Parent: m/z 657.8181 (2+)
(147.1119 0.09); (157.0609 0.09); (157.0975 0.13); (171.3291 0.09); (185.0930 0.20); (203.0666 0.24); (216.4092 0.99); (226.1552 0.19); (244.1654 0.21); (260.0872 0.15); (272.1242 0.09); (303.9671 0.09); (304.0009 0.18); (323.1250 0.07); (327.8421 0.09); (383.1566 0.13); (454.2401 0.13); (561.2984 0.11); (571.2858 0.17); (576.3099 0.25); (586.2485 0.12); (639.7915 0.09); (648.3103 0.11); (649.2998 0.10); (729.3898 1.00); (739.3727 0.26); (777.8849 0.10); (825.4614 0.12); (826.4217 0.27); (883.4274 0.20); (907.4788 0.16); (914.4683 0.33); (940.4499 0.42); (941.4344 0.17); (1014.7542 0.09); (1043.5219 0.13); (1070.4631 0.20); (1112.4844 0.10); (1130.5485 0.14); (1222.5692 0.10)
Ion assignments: 157.0975 [a2] | 185.0930 [b2] | 272.1242 [b3] | 383.1566 [b4-H2O] | 561.2984 [y5] | 586.2485 [b6] | 649.2998 [prec-NH3++] | 729.3898 [y7] | 914.4683 [y9] | 1043.5219 [y10] | 1130.5485 [y11]
Best match: SPSEGQPATTSPR
Probability: 0.90
PTMs: none
Molecular formula: C53H87N17O22
Bond coverage: 5 of 12
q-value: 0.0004
Protein's organism: Bos taurus
Order not shown by the fragments: S1-P2, G5-Q6, P7-A8, T9-R13
Looks chimeric with: SDGDGGSYTQTAR, 2+, precursor 657.78. Ions: 203.0666 [b2] | 260.0872 [b3] | 576.3099 [y5] | 739.3727 [y6] | 883.4274 [y8] | 940.4499 [y9]

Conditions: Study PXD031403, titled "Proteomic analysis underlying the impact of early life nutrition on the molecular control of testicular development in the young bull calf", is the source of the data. Sample source (organism): Bos taurus. Recorded for this sample: material: testes parenchyma. Peptides were generated by digestion with trypsin. The instrument was Q Exactive, and the fragmentation method was HCD.